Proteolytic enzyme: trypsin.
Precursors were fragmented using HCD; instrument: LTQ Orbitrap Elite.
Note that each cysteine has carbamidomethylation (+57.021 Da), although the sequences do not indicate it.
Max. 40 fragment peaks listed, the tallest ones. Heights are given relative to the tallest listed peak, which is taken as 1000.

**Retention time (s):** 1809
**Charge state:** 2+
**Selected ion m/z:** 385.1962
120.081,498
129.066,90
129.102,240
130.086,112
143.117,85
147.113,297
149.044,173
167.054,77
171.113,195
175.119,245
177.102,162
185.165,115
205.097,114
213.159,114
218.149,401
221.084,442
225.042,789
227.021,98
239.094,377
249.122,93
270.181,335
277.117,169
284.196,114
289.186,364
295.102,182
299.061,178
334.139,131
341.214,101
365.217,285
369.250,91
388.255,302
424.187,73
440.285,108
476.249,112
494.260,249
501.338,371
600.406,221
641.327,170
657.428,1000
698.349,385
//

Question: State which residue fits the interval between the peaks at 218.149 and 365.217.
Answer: The observed gap, 147.068, agrees with the residue mass of phenylalanine (F), 147.068.

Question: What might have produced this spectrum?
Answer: AGFEFAK
Confidence: 0.99
Runners-up: none found

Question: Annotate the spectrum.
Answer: 120.081 -> imm(F), 129.066 -> b2, 129.102 -> y1-H2O, 130.086 -> y1-NH3, 147.113 -> y1, 218.149 -> y2, 334.139 -> internal GFE, 365.217 -> y3, 424.187 -> internal FEF, 476.249 -> y4-H2O, 494.260 -> y4, 641.327 -> y5, 698.349 -> y6

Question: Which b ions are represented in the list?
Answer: b2.

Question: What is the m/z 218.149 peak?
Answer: m/z: 218.149 | Ion: y2 | Description: the last 2 residues (AK), charge 1+

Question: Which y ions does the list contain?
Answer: y1, y2, y3, y4, y5 and y6.

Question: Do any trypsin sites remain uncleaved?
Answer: None present.